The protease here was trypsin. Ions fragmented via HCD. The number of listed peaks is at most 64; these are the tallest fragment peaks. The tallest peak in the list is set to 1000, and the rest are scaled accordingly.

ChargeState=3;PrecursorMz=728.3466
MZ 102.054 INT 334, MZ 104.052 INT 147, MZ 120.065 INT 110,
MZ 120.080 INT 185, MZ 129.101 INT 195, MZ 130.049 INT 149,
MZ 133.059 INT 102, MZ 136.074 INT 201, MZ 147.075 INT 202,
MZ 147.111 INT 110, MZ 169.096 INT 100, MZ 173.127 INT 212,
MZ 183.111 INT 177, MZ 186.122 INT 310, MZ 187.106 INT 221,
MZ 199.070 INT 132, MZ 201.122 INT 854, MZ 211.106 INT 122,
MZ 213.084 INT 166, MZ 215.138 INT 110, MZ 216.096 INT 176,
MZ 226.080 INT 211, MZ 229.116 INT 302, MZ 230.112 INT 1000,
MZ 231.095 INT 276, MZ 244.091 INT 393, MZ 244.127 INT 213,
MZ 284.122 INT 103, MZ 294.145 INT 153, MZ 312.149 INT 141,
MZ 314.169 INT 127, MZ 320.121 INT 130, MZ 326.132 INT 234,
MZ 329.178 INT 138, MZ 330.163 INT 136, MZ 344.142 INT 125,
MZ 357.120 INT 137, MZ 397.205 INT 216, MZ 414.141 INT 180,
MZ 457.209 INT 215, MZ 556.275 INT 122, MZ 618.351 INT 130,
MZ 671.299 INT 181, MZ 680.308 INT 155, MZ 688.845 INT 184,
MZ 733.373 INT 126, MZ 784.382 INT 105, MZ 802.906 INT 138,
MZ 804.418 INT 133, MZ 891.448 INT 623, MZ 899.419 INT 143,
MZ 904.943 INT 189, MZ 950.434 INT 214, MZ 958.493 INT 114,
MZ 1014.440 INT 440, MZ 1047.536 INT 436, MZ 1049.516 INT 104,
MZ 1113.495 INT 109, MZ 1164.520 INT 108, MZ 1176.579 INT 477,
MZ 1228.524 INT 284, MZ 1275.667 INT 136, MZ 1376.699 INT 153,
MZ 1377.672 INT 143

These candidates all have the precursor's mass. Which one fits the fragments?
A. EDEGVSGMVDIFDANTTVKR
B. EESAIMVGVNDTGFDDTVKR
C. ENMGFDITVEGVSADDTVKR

C

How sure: 99%
Peak labels: y8 at 891.448 | y11 at 1176.579 | y10 at 1047.536 | b2 at 244.091 | a1 at 102.054 | internal GVS at 244.127 | b2-H2O at 226.080 | y17^2+ at 904.943 | Imm-F at 120.080 | y13^2+ at 688.845 | b4-H2O at 414.141 | a2 at 216.096 | y13 at 1376.699 | Imm-M at 104.052 | y15^2+ at 802.906 | b3-H2O at 357.120 | internal DIT at 330.163 | y12 at 1275.667 | y7 at 804.418 | internal GFD at 320.121 | y5 at 618.351 | y6 at 733.373
Another precursor seems to contribute: EVDVDDLDVYM[Oxidation]K (2+, m/z 728.83): y1 at 147.111 | b2 at 229.116 | y2 at 294.145 | b3 at 344.142 | y3 at 457.209 | y4 at 556.275 | y5 at 671.299 | y6 at 784.382 | y8 at 1014.440 | y10 at 1228.524